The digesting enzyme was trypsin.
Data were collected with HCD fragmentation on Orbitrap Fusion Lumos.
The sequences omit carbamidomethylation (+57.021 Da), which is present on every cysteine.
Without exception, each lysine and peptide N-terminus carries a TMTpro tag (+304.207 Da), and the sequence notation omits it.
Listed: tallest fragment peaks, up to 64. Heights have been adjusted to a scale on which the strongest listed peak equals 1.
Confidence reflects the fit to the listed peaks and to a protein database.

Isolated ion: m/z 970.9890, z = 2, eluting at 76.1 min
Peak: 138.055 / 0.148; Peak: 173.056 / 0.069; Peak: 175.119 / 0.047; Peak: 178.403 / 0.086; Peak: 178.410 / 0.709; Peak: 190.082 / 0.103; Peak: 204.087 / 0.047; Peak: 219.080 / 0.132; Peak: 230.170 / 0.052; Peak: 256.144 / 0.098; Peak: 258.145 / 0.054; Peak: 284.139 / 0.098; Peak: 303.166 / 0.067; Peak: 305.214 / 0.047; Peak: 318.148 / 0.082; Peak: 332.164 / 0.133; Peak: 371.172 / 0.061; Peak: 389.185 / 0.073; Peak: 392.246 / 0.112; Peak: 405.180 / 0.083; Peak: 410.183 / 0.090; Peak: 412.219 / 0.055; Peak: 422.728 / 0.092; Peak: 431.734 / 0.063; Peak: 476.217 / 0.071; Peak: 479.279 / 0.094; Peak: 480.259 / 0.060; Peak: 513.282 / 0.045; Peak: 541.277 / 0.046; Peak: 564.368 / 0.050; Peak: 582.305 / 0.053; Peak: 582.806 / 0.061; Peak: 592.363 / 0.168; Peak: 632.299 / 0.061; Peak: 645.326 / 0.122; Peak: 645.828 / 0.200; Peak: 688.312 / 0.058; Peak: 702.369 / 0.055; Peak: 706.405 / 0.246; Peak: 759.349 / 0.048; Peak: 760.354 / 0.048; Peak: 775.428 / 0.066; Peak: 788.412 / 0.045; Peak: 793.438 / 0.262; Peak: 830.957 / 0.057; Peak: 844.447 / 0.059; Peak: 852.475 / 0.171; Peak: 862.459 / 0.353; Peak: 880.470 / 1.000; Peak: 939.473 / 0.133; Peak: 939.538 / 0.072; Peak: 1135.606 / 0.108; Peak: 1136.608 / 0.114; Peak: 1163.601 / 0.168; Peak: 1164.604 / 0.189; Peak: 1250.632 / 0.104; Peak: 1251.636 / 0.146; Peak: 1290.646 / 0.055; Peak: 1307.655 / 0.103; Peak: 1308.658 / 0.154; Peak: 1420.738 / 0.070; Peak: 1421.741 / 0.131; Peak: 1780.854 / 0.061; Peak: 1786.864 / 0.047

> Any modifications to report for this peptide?
Yes, record oxidation on M12.

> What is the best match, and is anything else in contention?
SSLNSSPWSGLM[Oxidation]ALGN - firm, 99%

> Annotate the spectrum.
mz,ion
173.056,y2-NH3
190.082,y2
219.080,internal-M[Oxidation]A
256.144,internal-PW-CO
258.145,internal-SGL
284.139,internal-PW
303.166,y3
305.214,whole tag
318.148,internal-GLM[Oxidation]
332.164,internal-LM[Oxidation]A
371.172,internal-SPW
389.185,internal-GLM[Oxidation]A
392.246,b1
405.180,internal-SGLM[Oxidation]
479.279,b2
541.277,internal-PWSGL
564.368,a3
592.363,b3
688.312,internal-PWSGLM[Oxidation]
706.405,b4
775.428,b5-H2O
793.438,b5
852.475,a6
862.459,b6-H2O
880.470,b6
1135.606,a8
1136.608,a8 13C
1163.601,b8
1164.604,b8 13C
1250.632,b9
1251.636,b9 13C
1307.655,b10
1308.658,b10 13C
1420.738,b11

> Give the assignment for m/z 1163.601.
That peak, m/z 1163.601, is b8: the first 8 residues (SSLNSSPW), charge 1+.

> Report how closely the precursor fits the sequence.
The theoretical value, m/z 970.9890, yields a relative error of 0.0 ppm.

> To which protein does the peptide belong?
Dolichyl-diphosphooligosaccharide--protein glycosyltransferase subunit STT3B (STT3B, Q8TCJ2), residues 13 to 28.